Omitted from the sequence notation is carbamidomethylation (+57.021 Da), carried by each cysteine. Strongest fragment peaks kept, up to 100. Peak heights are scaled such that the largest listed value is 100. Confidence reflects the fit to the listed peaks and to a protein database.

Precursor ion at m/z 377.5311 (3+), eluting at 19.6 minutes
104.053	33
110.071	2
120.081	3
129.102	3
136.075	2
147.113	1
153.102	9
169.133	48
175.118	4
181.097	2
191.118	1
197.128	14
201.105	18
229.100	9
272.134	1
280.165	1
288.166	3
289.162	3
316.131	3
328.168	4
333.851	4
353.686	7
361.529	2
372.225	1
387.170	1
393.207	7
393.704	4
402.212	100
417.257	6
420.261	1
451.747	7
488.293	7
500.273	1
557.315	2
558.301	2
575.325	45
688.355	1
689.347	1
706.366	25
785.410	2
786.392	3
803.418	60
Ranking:
  MPVPMSAKNR 0.99
Modified residues: none
Chemical formula: C47H83N15O13S2
Monoisotopic mass: 1129.5736 Da
Intensity explained: 94%
Bonds covered: 9 of 9
Order taken from the database: none
Peak identities: y1 175.118, y2 289.162, y3 417.257, y4 488.293, y5 575.325, y5 2+ 288.166, y6 706.366, y6 2+ 353.686, y7 803.418, y7 2+ 402.212, y8 2+ 451.747, y9 2+ 500.273, y9 3+ 333.851, b2 229.100, b3 328.168, y2-NH3 272.134, y5-H2O 557.315, y5-NH3 558.301, y6-H2O 688.355, y7-H2O 785.410, y7-NH3 786.392, y7-H2O 2+ 393.207, y7-NH3 2+ 393.704, a2 201.105, int. PV-CO 169.133, int. PV 197.128, int. PMS 316.131, int. PMSA 387.170, imm. M 104.053

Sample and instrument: Recorded for this sample: run type: standard; material: synthetic tryptic peptide pool. The instrument in this experiment was Orbitrap Fusion ETD; ions were fragmented by HCD. The sample consists of synthetic peptides.